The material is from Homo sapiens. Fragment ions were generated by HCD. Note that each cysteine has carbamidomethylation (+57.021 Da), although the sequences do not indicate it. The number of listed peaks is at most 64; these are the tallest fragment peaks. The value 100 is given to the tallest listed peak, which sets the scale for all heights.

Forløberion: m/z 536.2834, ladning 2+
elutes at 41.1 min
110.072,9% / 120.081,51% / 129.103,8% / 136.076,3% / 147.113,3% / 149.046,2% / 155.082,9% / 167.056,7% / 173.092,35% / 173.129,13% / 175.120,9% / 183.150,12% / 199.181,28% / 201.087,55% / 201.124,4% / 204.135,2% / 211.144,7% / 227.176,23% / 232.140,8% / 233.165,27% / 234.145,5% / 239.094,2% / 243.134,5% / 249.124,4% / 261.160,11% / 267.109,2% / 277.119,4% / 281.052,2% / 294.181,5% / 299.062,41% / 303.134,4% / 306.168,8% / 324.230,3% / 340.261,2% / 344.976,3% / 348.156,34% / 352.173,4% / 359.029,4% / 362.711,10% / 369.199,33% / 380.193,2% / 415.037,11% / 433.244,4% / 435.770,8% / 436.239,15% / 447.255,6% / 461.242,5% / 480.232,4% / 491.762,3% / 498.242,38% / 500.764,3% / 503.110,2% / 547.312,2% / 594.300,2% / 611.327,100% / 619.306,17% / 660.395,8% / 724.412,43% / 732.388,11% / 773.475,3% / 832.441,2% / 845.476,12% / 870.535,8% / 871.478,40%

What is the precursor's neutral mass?
1070.552 Da, obtained as 2 × (m/z − 1.00728).

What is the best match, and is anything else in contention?
AEFILEHGR
Assignment confidence: very high, 99%

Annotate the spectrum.
- y1, 175.120
- y2, 232.140
- y3, 369.199
- y4, 498.242
- y5, 611.327
- y5^2, 306.168
- y6, 724.412
- y6^2, 362.711
- y7, 871.478
- y7^2, 436.239
- y8^2, 500.764
- b2, 201.087
- b3, 348.156
- b4, 461.242
- y3-NH3, 352.173
- y4-H2O, 480.232
- y5-NH3, 594.300
- y8-H2O^2, 491.762
- a2, 173.092
- a4, 433.244
- int IL-CO, 199.181
- int IL, 227.176
- int FI-CO, 233.165
- int LE, 243.134
- int EF-CO, 249.124
- int FI, 261.160
- int EH, 267.109
- int EF, 277.119
- int LEH, 380.193
- imm H, 110.072
- imm F, 120.081

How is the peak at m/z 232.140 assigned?
m/z 232.140 represents y2, namely the last 2 residues (GR), charge 1+.

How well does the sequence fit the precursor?
The calculated m/z equals 536.2827; accordingly, the error equals +1.3 ppm.